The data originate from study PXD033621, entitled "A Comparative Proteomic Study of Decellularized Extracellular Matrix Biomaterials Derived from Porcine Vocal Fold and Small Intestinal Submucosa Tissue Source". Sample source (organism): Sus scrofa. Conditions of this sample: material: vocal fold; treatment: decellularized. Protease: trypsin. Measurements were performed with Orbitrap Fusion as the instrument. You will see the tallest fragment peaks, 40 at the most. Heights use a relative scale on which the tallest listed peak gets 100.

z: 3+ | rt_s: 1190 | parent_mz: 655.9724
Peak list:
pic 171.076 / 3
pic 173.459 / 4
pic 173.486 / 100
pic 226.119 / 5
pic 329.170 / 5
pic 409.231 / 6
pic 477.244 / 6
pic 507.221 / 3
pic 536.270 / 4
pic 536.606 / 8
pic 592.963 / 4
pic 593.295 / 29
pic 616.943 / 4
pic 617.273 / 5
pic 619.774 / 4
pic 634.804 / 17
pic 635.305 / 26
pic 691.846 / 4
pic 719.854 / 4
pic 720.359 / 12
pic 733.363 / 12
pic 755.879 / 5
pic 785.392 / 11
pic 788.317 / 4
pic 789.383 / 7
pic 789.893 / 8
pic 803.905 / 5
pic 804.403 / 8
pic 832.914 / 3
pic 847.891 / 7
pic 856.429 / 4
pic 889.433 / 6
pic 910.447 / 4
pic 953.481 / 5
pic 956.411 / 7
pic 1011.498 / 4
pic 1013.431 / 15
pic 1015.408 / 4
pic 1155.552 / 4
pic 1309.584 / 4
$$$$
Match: DGVGGDPAAAGSTGSSAAQPHR
Assignment confidence: probable
Modified residues: none
Molecular formula: C78H124N28O32
Monoisotopic mass: 1964.8936 Da
Mass error: +0.9 ppm
Share of listed intensity explained: 10%
Bonds covered: 6 of 21
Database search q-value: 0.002
From protein: Lectin, mannose binding 1 (LMAN1, F1SMS8)
Protein's organism: Sus scrofa
Measured neutral mass: 1964.895 Da
Order taken from the database: D1-V3, G4-D6, P7-A10, G11-S12, G14-Q19, P20-R22
Peak annotations:
733.36 → y16++
847.89 → y19++
409.23 → y3
1155.55 → y12
910.45 → y9
1011.50 → y10